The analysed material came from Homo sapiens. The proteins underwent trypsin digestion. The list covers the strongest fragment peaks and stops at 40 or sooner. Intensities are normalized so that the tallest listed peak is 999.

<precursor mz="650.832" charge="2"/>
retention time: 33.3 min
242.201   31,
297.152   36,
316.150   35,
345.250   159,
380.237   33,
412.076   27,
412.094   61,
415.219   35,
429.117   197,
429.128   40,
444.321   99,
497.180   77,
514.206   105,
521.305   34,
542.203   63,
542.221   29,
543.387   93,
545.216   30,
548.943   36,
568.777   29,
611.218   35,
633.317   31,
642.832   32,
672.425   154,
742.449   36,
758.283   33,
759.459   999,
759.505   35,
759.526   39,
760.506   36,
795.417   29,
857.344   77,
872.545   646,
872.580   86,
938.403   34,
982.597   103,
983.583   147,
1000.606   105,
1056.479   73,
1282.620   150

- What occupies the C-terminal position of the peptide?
  Lysine, symbol K.

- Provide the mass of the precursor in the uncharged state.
  The m/z less the proton mass (1.00728), all multiplied by 2, is 1299.649 Da.

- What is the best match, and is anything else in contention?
  Y[Phospho]GQISEVVVVK, probability 0.99

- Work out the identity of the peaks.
  345.250: y3, 444.321: y4, 543.387: y5, 672.425: y6, 759.459: y7, 380.237: y7++, 872.545: y8, 1000.606: y9, 429.117: b3, 542.203: b4, 758.283: b6, 857.344: b7, 982.597: y9-H2O, 983.583: y9-NH3, 412.094: b3-NH3, 611.218: b5-H2O, 938.403: b8-H2O, 514.206: a4, 316.150: int(SEV), 415.219: int(SEVV)

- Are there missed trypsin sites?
  No missed cleavages.

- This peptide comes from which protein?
  Cold-inducible RNA-binding protein (CIRBP, Q14011), residues 29 to 39.